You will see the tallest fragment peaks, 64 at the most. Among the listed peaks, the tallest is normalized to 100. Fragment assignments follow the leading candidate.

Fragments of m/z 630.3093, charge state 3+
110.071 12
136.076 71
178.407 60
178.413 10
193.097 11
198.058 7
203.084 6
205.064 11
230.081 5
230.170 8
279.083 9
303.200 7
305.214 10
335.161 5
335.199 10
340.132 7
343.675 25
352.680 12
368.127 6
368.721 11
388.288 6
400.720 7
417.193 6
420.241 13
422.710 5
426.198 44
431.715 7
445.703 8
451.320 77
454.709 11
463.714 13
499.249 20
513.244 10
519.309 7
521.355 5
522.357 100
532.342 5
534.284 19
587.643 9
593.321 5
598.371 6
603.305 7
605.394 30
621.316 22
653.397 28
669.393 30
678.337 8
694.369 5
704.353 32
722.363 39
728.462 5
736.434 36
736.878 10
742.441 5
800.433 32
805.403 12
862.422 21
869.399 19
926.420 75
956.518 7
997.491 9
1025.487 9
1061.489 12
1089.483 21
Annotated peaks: y1 +K[TMTpro] (451.320), y2 +A (522.357), y3 +M[Oxidation] (669.393), y3²⁺ (335.199), y4 +M (800.433), y4²⁺ (400.720), b1 +[TMTpro]-D (420.241), b2 +N (534.284), b3 +S (621.316), b4 +T (722.363), b5 +M[Oxidation] (869.399), b6 +G (926.420), b7 +Y (1089.483), y3-CH4SO (605.394), y3-CH4SO²⁺ (303.200), y4-CH4SO (736.434), y4-CH4SO²⁺ (368.721), y6-CH4SO (956.518), b3-H2O (603.305), b4-H2O (704.353), b5-CH4SO (805.403), b6-CH4SO (862.422), b7-CH4SO (1025.487), a3 (593.321), a4 (694.369), a7 (1061.489), internal-M[Oxidation]G (205.064), internal-MM[Oxidation] (279.083), internal-M[Oxidation]GY (368.127), Y immonium (136.076), tag ion (305.214)
Likeliest peptide: [TMTpro]-DNSTM[Oxidation]GYMM[Oxidation]AK[TMTpro]
Match confidence: 85%
Lower-ranked matches: [TMTpro]-DNSTM[Oxidation]GYM[Oxidation]MAK[TMTpro] (confidence 15%)
Mods: a TMTpro tag on the N-terminus, oxidation on M5, oxidation on M9 and a TMTpro tag on K11
Theoretical neutral mass: 1887.9026 Da
Matched intensity: 66%
Cleavages seen: 10 of 10
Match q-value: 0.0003
Measured neutral mass: 1887.906 Da
Order taken from the database: none

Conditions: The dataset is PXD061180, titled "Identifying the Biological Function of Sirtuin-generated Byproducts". Material from Homo sapiens was analysed. The sample: strain: HCT116; material: cell lysate; extract: soluble fraction after 48-58 °C heat gradient; multiplexed treatments: water control, O-acetyl-ADP-ribose, ADP-ribose, nicotinamide, NAD, AMP (1 mM each). The digest was prepared with trypsin. Acquisition: HCD on Orbitrap Fusion Lumos.